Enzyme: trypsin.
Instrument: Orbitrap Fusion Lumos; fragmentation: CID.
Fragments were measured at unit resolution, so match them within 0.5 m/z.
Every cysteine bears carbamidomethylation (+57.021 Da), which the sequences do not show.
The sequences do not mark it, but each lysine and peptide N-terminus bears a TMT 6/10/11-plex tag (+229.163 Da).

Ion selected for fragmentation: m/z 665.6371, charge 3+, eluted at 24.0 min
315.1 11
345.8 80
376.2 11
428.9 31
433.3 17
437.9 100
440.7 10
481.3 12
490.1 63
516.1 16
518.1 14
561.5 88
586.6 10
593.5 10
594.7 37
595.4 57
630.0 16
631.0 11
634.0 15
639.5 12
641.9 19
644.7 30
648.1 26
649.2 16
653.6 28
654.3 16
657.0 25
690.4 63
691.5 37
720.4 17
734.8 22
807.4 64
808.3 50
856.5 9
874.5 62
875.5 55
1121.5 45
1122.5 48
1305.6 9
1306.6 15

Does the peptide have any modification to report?
No.

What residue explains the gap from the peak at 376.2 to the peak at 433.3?
The residue matching the gap of 57.1 is glycine (G), residue mass 57.0.

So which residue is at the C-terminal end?
Lysine, K.

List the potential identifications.
CQECPGCPSPCGK
Est. probability: 0.99

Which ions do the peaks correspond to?
376.2,y1+ +K
433.3,y2+ +G
593.5,y3+ +C
690.4,y4+ +P
345.8,y4++
874.5,y6+ +PS
437.9,y6++
518.1,y7++ +C
594.7,y9++ +PG
807.4,b4+
481.3,b6++ +PG
1121.5,b7+ +C
561.5,b7++
1305.6,b9+ +PS
653.6,b9++
856.5,y6-H2O+
691.5,y4+ isotope

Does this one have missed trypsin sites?
No site was missed.

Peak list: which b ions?
b4, b6, b7 and b9.

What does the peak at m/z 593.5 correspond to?
The signal at m/z 593.5 corresponds to y3+, namely the last 3 residues (CGK), charge 1+.

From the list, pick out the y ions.
y1, y2, y3, y4, y6, y7 and y9.